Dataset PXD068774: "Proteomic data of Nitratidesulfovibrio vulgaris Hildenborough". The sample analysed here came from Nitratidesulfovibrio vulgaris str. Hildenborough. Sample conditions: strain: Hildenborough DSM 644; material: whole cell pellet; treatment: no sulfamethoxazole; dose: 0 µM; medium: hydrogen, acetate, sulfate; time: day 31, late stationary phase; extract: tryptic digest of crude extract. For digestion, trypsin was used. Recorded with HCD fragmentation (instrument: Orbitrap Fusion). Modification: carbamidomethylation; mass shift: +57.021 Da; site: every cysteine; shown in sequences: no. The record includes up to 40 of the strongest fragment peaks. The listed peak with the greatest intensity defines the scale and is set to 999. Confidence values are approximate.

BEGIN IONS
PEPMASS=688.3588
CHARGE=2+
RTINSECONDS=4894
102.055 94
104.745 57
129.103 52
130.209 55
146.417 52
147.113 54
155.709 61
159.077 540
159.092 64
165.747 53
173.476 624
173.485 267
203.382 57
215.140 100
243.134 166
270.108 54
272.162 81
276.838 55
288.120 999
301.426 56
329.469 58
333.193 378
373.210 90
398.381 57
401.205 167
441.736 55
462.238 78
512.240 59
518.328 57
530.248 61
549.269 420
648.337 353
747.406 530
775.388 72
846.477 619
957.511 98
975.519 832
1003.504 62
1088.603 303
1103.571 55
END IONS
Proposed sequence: TGEIEVVVSEWK
Reliability: almost certain
Mods: none
Molecular formula: C62H98N14O21
Bonds covered: 10 of 11
Organism: Nitratidesulfovibrio vulgaris
Labelled peaks:
102.055,immonium E
129.103,y1-H2O
147.113,y1
159.077,b2
159.092,immonium W
215.140,int. EI-CO
243.134,int. EI
270.108,b3-H2O
288.120,b3
333.193,y2
373.210,a4
401.205,b4
462.238,y3
512.240,b5-H2O
530.248,b5
549.269,y4
648.337,y5
747.406,y6
846.477,y7
957.511,y8-H2O
975.519,y8
1088.603,y9